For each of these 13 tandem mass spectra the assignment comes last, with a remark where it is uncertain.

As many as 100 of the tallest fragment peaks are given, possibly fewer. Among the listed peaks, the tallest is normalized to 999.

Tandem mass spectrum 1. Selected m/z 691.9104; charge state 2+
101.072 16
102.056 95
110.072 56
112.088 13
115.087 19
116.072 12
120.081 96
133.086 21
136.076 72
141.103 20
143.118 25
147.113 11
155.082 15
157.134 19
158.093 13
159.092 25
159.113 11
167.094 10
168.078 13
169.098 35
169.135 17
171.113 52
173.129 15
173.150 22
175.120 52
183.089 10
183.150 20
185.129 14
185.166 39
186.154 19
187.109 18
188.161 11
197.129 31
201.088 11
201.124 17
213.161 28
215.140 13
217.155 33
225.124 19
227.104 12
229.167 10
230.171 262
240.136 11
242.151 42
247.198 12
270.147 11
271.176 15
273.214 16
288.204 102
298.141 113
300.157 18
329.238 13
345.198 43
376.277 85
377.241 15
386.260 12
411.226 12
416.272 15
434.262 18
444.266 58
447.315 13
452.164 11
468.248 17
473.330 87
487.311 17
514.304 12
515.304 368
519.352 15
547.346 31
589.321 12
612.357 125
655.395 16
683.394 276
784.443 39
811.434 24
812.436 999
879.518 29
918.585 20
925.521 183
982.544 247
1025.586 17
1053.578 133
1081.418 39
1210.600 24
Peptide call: (+229.16)-DVAPAELGALVV [secure]
Chemical formula: C60[13C]4H108N13[15N]O19
Theoretical neutral mass: 1381.8020 Da
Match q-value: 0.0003
Peptide ends: one end was not made by the enzyme
Identified fragments: [(217.16, "y2+"), (345.20, "b1+"), (444.27, "b2+"), (515.30, "b3+"), (612.36, "b4+"), (683.39, "b5+"), (812.44, "b6+"), (925.52, "b7+"), (982.54, "b8+"), (1053.58, "b9+"), (416.27, "a2+"), (487.31, "a3+"), (655.40, "a5+"), (784.44, "a6+"), (1025.59, "a9+"), (141.10, "internal-AP-CO"), (143.12, "internal-VA-CO"), (157.13, "internal-AL-CO"), (169.10, "internal-AP"), (171.11, "internal-VA"), (185.13, "internal-AL"), (185.17, "internal-LV-CO"), (201.09, "internal-AE"), (213.16, "internal-LV"), (240.14, "internal-APA"), (242.15, "internal-LGA"), (298.14, "internal-PAE"), (300.16, "internal-ELG"), (411.23, "internal-PAEL"), (468.25, "internal-PAELG"), (102.06, "imm(E)"), (230.17, "whole tag")]

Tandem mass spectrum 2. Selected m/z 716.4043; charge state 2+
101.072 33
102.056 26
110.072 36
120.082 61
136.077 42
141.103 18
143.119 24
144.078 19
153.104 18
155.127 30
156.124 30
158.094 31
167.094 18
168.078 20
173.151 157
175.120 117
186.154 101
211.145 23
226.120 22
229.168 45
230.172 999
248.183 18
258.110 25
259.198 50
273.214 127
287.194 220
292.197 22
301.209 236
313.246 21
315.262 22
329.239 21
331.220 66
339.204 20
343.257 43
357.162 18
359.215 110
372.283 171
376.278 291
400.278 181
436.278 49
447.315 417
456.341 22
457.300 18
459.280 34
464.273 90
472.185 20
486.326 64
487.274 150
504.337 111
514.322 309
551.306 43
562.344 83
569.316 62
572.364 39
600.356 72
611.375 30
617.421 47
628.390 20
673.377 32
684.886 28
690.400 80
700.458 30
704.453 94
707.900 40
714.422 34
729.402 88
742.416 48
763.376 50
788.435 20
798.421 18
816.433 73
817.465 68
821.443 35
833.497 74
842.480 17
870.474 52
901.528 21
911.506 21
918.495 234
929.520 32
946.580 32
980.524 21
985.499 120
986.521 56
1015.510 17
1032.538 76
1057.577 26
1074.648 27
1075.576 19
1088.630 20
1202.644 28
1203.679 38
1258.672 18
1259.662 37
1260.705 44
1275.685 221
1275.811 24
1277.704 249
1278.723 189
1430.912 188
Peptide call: (+229.16)-GINPMQDAK(+229.16) [secure]
Chemical formula: C56[13C]8H108N14[15N]2O18S
Theoretical neutral mass: 1430.7957 Da
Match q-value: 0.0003
Peptide ends: one end was not made by the enzyme
Identified fragments: [(376.28, "y1+"), (447.32, "y2+"), (562.34, "y3+"), (690.40, "y4+"), (821.44, "y5+"), (918.50, "y6+"), (1032.54, "y7+"), (287.19, "b1+"), (400.28, "b2+"), (514.32, "b3+"), (611.38, "b4+"), (742.42, "b5+"), (870.47, "b6+"), (985.50, "b7+"), (673.38, "y4-NH3+"), (1015.51, "y7-NH3+"), (259.20, "a1+"), (372.28, "a2+"), (486.33, "a3+"), (714.42, "a5+"), (842.48, "a6+"), (707.90, "p-NH3++"), (357.16, "internal-PMQ"), (472.19, "internal-PMQD"), (101.07, "imm(Q)"), (230.17, "whole tag")]

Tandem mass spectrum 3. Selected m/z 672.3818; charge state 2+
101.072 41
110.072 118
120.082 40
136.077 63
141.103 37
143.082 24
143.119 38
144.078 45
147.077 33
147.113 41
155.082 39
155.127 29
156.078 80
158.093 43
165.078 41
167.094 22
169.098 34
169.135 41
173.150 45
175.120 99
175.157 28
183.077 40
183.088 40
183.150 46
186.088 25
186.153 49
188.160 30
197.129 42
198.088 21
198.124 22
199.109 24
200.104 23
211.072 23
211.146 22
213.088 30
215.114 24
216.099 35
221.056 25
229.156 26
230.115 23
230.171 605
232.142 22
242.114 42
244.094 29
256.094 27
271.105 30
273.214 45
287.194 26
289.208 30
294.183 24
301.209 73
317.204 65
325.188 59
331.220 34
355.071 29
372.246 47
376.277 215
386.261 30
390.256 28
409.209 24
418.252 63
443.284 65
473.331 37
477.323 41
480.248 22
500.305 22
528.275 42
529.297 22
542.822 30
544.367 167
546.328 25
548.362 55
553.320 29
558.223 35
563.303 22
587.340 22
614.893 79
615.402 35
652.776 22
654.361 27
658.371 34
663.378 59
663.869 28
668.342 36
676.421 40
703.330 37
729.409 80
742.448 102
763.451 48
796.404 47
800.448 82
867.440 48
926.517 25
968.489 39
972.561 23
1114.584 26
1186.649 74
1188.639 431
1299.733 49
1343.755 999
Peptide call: (+229.16)-STYSQATK(+229.16) [probable]
Chemical formula: C53[13C]8H100N12[15N]2O19
Theoretical neutral mass: 1342.7498 Da
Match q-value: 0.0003
Peptide ends: one end was not made by the enzyme
Identified fragments: [(376.28, "y1+"), (477.32, "y2+"), (548.36, "y3+"), (676.42, "y4+"), (763.45, "y5+"), (926.52, "y6+"), (317.20, "b1+"), (418.25, "b2+"), (668.34, "b4+"), (796.40, "b5+"), (867.44, "b6+"), (968.49, "b7+"), (563.30, "b3-H2O+"), (289.21, "a1+"), (390.26, "a2+"), (553.32, "a3+"), (663.38, "p-H2O++"), (663.87, "p-NH3++"), (1343.76, "p+"), (101.07, "imm(Q)"), (136.08, "imm(Y)"), (230.17, "whole tag")]

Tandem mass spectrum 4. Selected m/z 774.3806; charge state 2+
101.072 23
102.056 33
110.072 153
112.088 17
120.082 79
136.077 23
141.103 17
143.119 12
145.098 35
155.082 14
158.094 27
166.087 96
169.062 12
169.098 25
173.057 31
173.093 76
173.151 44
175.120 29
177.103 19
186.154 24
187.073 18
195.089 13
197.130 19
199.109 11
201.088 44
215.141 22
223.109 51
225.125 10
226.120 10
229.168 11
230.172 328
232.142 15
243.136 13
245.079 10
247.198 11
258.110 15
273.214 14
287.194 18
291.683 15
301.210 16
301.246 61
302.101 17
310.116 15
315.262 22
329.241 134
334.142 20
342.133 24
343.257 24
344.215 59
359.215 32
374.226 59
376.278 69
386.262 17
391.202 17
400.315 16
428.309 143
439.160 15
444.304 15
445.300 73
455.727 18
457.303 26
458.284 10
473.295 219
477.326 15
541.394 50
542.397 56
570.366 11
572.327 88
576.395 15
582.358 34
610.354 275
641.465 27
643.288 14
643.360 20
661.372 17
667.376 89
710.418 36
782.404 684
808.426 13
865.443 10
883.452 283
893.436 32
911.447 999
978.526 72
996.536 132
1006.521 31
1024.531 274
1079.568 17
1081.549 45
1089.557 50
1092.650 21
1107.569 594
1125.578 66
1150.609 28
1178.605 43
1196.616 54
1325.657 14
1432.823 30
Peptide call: (+229.16)-GSVHGDELTAEGF [secure]
Chemical formula: C64[13C]4H103N16[15N]O24
Theoretical neutral mass: 1546.7466 Da
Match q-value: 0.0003
Peptide ends: one end was not made by the enzyme
Identified fragments: [(166.09, "y1+"), (223.11, "y2+"), (287.19, "b1+"), (374.23, "b2+"), (473.30, "b3+"), (610.35, "b4+"), (667.38, "b5+"), (782.40, "b6+"), (911.45, "b7+"), (1024.53, "b8+"), (1125.58, "b9+"), (1196.62, "b10+"), (1325.66, "b11+"), (334.14, "y3-H2O+"), (893.44, "b7-H2O+"), (1006.52, "b8-H2O+"), (1107.57, "b9-H2O+"), (1178.61, "b10-H2O+"), (445.30, "a3+"), (582.36, "a4+"), (883.45, "a7+"), (996.54, "a8+"), (145.10, "internal-TA-CO"), (155.08, "internal-TA-H2O"), (169.06, "internal-EG-H2O"), (173.06, "internal-GD"), (173.09, "internal-TA"), (187.07, "internal-EG"), (195.09, "internal-HG"), (197.13, "internal-LT-H2O"), (201.09, "internal-AE"), (215.14, "internal-LT"), (225.13, "internal-EL-H2O"), (243.14, "internal-EL"), (245.08, "internal-DE"), (258.11, "internal-AEG"), (302.10, "internal-GDE"), (310.12, "internal-HGD"), (439.16, "internal-HGDE"), (102.06, "imm(E)"), (110.07, "imm(H)"), (120.08, "imm(F)"), (230.17, "whole tag")]

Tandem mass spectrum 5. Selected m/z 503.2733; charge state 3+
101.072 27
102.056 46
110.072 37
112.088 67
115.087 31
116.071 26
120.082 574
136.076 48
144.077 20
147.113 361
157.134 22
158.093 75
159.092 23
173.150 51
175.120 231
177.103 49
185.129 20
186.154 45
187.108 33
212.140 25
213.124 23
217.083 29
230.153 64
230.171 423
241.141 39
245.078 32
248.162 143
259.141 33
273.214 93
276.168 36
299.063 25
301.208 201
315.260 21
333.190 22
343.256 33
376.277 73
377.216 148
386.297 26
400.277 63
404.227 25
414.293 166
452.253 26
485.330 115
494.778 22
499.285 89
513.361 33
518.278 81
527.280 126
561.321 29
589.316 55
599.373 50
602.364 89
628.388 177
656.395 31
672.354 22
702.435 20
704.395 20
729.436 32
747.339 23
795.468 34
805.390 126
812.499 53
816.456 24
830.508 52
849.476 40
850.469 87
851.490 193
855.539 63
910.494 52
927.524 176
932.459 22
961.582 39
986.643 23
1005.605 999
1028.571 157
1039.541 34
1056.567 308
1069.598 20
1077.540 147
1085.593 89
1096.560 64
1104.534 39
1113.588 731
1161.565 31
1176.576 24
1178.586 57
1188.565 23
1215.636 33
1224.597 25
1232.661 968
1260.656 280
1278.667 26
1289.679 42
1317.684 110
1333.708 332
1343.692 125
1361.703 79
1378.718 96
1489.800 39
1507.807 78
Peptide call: (+229.16)-SGSGATDVVVQTR via the M+2 peak [favoured]
Identified fragments: [(175.12, "y1+"), (276.17, "y2+"), (404.23, "y3+"), (602.36, "y5+"), (816.46, "y7+"), (494.78, "y9++"), (518.28, "b4+"), (589.32, "b5+"), (805.39, "b7+"), (158.09, "y1-NH3+"), (259.14, "y2-NH3+"), (672.35, "b6-H2O+"), (561.32, "a5+"), (101.07, "imm(Q)"), (112.09, "imm(R-NH3)"), (230.17, "whole tag")]

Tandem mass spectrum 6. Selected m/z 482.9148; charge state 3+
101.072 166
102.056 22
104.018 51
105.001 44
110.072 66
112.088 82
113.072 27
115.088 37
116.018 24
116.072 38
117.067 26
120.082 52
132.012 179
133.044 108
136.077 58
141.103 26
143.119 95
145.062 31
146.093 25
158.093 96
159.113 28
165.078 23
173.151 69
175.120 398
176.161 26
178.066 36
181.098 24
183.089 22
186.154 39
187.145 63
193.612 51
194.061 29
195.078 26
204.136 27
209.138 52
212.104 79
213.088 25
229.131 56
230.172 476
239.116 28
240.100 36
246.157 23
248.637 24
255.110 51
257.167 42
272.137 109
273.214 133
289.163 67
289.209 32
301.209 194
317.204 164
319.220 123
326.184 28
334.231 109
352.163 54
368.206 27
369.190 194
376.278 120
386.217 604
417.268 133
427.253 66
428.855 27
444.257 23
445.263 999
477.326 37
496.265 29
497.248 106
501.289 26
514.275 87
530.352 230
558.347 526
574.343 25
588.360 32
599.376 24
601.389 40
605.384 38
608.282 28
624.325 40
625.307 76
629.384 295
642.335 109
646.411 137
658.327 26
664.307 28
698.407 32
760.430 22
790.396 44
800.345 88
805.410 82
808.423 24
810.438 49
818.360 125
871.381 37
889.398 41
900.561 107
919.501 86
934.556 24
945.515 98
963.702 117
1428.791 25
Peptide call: no peptide assigned

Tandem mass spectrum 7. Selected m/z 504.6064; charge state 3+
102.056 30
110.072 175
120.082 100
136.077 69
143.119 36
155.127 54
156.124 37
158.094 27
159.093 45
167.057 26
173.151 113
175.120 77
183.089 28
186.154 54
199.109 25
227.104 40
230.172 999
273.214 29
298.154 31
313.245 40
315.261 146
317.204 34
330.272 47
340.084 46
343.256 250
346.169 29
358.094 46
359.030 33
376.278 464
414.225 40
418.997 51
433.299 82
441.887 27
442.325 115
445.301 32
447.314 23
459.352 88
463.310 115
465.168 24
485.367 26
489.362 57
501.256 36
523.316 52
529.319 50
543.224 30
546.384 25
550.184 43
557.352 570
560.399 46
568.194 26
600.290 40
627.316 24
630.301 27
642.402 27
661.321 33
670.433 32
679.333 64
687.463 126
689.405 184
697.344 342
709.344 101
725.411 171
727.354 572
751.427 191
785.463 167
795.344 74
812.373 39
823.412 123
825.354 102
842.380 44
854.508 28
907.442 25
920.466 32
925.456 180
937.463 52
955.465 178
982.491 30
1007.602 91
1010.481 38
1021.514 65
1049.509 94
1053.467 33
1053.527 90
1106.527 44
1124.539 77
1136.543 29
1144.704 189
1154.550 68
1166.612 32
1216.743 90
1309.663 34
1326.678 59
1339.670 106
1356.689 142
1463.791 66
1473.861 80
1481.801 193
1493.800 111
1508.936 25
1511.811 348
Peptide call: (+229.16)-IVDIDPESK(+229.16) plus a calcium ion in place of two protons (+37.947 Da), site not determined [probable]
Identified fragments: [(376.28, "y1+"), (463.31, "y2+"), (630.30, "y3+"), (727.35, "y4+"), (842.38, "y5+"), (955.47, "y6+"), (343.26, "b1+"), (442.33, "b2+"), (557.35, "b3+"), (670.43, "b4+"), (785.46, "b5+"), (1049.51, "b7+"), (1136.54, "b8+"), (445.30, "y2-H2O+"), (709.34, "y4-H2O+"), (825.35, "y5-NH3+"), (937.46, "y6-H2O+"), (1053.47, "y7-NH3+"), (315.26, "a1+"), (1021.51, "a7+"), (1511.81, "p+"), (230.17, "whole tag")]

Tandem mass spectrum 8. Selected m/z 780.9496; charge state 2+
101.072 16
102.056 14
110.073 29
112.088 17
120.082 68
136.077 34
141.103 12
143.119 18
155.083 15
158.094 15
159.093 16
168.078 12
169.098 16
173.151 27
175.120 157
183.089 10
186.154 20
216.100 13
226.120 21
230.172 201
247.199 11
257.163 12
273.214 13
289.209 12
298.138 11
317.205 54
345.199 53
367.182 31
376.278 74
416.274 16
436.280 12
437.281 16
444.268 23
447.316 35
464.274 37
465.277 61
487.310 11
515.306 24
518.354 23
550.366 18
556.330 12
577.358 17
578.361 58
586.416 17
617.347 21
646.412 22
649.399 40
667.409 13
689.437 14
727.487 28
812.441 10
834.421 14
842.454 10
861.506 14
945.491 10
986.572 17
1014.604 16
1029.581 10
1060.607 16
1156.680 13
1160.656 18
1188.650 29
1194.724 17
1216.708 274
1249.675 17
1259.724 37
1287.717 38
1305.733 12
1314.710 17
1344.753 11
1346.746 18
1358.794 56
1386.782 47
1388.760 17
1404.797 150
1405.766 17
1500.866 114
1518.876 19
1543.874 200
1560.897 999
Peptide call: (+229.16)-DVAPAELGALVVR with a sodium ion in place of a proton (+21.982 Da); the site is not settled [probable]
Identified fragments: [(175.12, "y1+"), (727.49, "y7+"), (1216.71, "y12+"), (345.20, "b1+"), (444.27, "b2+"), (515.31, "b3+"), (834.42, "b6+"), (1188.65, "b10+"), (1287.72, "b11+"), (1386.78, "b12+"), (158.09, "y1-NH3+"), (257.16, "y2-NH3+"), (1029.58, "y10-NH3+"), (317.21, "a1+"), (416.27, "a2+"), (487.31, "a3+"), (1160.66, "a10+"), (1259.72, "a11+"), (1358.79, "a12+"), (1560.90, "p+"), (112.09, "imm(R-NH3)"), (230.17, "whole tag")]

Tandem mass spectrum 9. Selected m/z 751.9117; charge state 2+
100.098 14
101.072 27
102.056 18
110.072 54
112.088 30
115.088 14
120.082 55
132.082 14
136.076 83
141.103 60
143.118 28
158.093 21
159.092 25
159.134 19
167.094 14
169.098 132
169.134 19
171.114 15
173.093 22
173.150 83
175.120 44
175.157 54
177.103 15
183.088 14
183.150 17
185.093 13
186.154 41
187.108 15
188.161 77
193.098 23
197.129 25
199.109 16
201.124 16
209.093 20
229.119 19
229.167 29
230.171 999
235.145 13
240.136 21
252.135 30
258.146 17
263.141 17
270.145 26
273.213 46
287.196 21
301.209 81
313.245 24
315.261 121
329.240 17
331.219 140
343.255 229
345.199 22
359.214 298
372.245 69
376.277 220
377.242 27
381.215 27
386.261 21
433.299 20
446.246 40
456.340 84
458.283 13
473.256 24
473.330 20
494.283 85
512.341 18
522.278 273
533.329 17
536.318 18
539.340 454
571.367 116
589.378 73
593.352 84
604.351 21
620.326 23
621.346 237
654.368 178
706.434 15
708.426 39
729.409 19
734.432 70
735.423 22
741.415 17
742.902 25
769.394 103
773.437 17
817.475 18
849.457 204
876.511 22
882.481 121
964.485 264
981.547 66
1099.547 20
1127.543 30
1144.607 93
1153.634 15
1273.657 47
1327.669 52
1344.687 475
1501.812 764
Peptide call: (+229.16)-Q(+0.98)YVIDDYK(+229.16) [secure]
Chemical formula: C64[13C]8H109N11[15N]2O21
Theoretical neutral mass: 1501.8070 Da
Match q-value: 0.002
Identified fragments: [(376.28, "y1+"), (539.34, "y2+"), (654.37, "y3+"), (769.39, "y4+"), (882.48, "y5+"), (981.55, "y6+"), (1144.61, "y7+"), (359.21, "b1+"), (522.28, "b2+"), (621.35, "b3+"), (734.43, "b4+"), (849.46, "b5+"), (964.49, "b6+"), (1127.54, "b7+"), (331.22, "a1+"), (494.28, "a2+"), (593.35, "a3+"), (706.43, "a4+"), (1099.55, "a7+"), (742.90, "p-H2O++"), (136.08, "imm(Y)"), (230.17, "whole tag")]

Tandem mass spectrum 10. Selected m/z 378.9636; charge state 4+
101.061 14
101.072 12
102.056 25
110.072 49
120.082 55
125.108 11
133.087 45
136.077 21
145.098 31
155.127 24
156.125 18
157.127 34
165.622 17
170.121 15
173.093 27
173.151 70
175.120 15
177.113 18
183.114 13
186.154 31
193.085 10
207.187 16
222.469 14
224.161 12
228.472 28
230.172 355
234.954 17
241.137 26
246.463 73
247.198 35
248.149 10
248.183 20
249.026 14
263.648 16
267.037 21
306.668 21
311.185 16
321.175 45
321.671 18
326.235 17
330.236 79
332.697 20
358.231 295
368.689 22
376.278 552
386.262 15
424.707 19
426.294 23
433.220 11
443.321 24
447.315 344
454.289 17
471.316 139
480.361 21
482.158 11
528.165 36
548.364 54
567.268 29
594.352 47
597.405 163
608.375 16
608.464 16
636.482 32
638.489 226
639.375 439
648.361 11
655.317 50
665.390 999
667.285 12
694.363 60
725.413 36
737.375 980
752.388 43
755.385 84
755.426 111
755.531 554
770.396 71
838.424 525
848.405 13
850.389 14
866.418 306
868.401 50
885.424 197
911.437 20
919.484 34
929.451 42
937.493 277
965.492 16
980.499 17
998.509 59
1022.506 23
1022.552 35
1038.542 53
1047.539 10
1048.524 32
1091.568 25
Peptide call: (+229.16)-QLIDEVTAK(+229.16) + a calcium ion in place of two protons (+37.947 Da) (site open) [probable]
Identified fragments: [(376.28, "y1+"), (447.32, "y2+"), (224.16, "y2++"), (548.36, "y3+"), (929.45, "y6+"), (358.23, "b1+"), (471.32, "b2+"), (737.38, "b4+"), (866.42, "b5+"), (965.49, "b6+"), (911.44, "y6-H2O+"), (454.29, "b2-NH3+"), (848.41, "b5-H2O+"), (1048.52, "b7-H2O+"), (330.24, "a1+"), (443.32, "a2+"), (838.42, "a5+"), (937.49, "a6+"), (101.07, "imm(Q)"), (102.06, "imm(E)"), (230.17, "whole tag")]

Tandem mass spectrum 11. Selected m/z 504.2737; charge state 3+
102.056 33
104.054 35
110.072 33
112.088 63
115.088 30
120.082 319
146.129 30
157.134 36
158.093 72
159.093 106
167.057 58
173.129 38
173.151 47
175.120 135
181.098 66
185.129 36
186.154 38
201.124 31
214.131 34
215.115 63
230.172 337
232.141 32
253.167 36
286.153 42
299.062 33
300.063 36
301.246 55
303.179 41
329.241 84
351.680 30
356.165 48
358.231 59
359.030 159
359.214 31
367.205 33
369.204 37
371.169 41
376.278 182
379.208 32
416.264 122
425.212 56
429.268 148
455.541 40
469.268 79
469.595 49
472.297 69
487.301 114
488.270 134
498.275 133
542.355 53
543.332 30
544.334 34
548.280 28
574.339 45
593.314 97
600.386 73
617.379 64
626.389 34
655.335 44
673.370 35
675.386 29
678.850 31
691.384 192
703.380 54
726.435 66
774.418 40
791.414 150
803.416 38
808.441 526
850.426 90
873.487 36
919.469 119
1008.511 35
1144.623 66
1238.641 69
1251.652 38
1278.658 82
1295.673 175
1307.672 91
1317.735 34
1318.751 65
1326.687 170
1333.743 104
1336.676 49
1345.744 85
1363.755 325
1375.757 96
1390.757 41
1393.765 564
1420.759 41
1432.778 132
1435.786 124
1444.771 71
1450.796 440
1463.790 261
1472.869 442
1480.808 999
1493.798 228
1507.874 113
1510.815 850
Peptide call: none found

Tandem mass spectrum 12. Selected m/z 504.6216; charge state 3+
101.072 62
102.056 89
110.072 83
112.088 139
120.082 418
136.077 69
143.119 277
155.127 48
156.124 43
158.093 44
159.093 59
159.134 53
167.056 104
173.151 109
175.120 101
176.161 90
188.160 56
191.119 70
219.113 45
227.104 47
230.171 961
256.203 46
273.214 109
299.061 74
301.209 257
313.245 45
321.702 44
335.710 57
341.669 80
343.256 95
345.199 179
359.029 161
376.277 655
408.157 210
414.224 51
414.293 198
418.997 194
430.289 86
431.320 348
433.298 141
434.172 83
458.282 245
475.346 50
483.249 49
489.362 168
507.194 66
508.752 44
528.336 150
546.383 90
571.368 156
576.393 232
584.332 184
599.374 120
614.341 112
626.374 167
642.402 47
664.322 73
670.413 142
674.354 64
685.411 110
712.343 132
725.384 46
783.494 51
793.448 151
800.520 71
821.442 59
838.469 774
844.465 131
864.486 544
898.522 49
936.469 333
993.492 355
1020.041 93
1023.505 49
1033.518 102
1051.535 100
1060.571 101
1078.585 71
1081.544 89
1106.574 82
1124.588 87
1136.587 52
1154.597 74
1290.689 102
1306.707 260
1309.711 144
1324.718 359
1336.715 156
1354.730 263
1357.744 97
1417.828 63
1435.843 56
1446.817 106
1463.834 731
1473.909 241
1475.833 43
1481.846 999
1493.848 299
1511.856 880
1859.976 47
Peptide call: (+229.16)-ALNAALDSIK(+229.16) + a calcium ion in place of two protons (+37.947 Da) (site open) [probable]
Identified fragments: [(376.28, "y1+"), (489.36, "y2+"), (576.39, "y3+"), (301.21, "b1+"), (414.29, "b2+"), (528.34, "b3+"), (599.37, "b4+"), (670.41, "b5+"), (783.49, "b6+"), (936.47, "b7+"), (1023.51, "b8+"), (1136.59, "b9+"), (712.34, "y4-NH3+"), (1081.54, "y8-NH3+"), (273.21, "a1+"), (1511.86, "p+"), (230.17, "whole tag")]

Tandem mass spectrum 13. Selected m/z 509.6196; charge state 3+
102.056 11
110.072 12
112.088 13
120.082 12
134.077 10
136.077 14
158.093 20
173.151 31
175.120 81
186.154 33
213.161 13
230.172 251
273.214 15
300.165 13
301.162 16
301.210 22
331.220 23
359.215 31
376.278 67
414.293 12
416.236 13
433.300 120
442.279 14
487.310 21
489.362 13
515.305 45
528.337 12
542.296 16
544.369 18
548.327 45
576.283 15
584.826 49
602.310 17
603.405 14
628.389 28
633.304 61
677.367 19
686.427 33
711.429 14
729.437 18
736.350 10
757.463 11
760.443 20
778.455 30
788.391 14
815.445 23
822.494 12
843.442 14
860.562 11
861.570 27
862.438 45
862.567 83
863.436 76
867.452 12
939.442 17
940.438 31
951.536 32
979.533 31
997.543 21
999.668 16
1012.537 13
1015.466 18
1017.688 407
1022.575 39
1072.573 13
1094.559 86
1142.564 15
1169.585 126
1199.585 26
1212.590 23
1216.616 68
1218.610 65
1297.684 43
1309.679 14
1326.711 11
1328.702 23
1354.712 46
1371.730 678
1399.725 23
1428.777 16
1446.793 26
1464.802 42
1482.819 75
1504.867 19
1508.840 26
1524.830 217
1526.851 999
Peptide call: (+229.16)-EGVITVEDGK(+229.16) with a sodium ion in place of a proton (+21.982 Da) (unlocalised) [uncertain]
Identified fragments: [(376.28, "y1+"), (433.30, "y2+"), (548.33, "y3+"), (584.83, "y9++"), (359.22, "b1+"), (416.24, "b2+"), (515.31, "b3+"), (628.39, "b4+"), (729.44, "b5+"), (979.53, "b7+"), (1094.56, "b8+"), (711.43, "b5-H2O+"), (331.22, "a1+"), (487.31, "a3+"), (951.54, "a7+"), (1526.85, "p+"), (102.06, "imm(E)"), (230.17, "whole tag")]

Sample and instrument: Sample species: Cupriavidus necator H16. Proteolytic enzyme: trypsin. Data were collected on Q Exactive. Fragment peaks have been charge-reduced to 1+ wherever their charge could be determined.